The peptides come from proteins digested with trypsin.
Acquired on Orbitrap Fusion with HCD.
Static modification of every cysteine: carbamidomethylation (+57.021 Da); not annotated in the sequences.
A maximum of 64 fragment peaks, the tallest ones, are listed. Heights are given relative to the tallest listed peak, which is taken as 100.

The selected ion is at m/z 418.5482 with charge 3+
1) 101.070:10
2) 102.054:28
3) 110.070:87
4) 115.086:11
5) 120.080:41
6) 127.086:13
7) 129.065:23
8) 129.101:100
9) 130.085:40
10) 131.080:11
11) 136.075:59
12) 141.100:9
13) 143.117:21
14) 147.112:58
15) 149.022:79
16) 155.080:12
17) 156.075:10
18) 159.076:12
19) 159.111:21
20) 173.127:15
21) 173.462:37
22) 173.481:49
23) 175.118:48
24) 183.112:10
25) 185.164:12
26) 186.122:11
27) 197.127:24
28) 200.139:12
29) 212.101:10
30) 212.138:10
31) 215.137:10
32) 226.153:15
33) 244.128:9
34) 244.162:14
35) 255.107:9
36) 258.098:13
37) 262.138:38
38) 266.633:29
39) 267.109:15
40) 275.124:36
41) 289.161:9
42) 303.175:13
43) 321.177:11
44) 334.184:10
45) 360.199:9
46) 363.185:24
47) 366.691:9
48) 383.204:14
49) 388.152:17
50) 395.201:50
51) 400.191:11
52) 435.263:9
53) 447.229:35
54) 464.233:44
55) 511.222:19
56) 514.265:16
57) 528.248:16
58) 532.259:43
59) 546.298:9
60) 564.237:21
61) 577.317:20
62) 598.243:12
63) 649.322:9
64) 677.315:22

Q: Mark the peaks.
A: 147.112 (y1 +K) | 262.138 (y2 +D) | 363.185 (y3 +T) | 464.233 (y4 +T) | 577.317 (y5 +I) | 289.161 (y5²⁺) | 275.124 (b2 +HH) | 564.237 (b5 +MTG) | 677.315 (b6 +L) | 129.101 (y1-H2O) | 130.085 (y1-NH3) | 244.128 (y2-H2O) | 388.152 (b3-H2O) | 649.322 (a6) | 110.070 (immonium H)

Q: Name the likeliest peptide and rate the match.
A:
1. HHMTGLITTDK, probability 0.99

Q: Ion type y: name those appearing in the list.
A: y1, y2, y3, y4 and y5.

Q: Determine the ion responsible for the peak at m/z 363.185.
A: The peak at m/z 363.185 is assigned to y3, which represents the last 3 residues (TDK), charge 1+.